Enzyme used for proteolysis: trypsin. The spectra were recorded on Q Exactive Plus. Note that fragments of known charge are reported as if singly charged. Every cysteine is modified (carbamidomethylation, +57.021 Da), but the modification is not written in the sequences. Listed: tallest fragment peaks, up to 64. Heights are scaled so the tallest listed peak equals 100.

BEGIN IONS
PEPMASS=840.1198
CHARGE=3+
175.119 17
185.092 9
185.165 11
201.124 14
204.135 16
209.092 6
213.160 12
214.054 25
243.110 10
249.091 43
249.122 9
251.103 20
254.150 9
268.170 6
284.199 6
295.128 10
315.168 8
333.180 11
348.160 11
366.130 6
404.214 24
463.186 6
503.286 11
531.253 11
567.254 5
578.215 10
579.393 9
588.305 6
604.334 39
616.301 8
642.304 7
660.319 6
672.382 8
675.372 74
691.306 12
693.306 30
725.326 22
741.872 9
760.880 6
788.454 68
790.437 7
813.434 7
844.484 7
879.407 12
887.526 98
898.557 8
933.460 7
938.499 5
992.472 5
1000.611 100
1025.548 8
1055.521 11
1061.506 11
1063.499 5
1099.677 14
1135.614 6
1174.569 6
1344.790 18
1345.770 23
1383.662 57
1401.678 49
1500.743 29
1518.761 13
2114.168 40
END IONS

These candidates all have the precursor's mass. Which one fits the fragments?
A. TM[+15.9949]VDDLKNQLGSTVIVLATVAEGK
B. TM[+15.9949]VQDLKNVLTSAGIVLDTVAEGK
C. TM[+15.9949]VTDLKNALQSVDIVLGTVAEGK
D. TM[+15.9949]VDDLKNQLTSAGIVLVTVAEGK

The answer is TM[+15.9949]VDDLKNQLGSTVIVLATVAEGK, option A.

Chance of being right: 99%
Peaks accounted for:
185.092: b(2)-CH4SO
185.165: VI-CO internal
201.124: TV internal
204.135: y(2)
213.160: VI internal
243.110: NQ internal
249.091: b(2)
284.199: VLA internal
315.168: y(3)-H2O
333.180: y(3)
348.160: b(3)
404.214: y(4)
463.186: b(4)
503.286: y(5)
531.253: b(9)++
578.215: b(5)
604.334: y(6)
616.301: b(11)++
675.372: y(7)
691.306: b(6)
788.454: y(8)
887.526: y(9)
1000.611: y(10)
1061.506: b(9)
1099.677: y(11)
1174.569: b(10)
1344.790: y(14)
1401.678: b(13)-H2O
1500.743: b(14)-H2O
1518.761: b(14)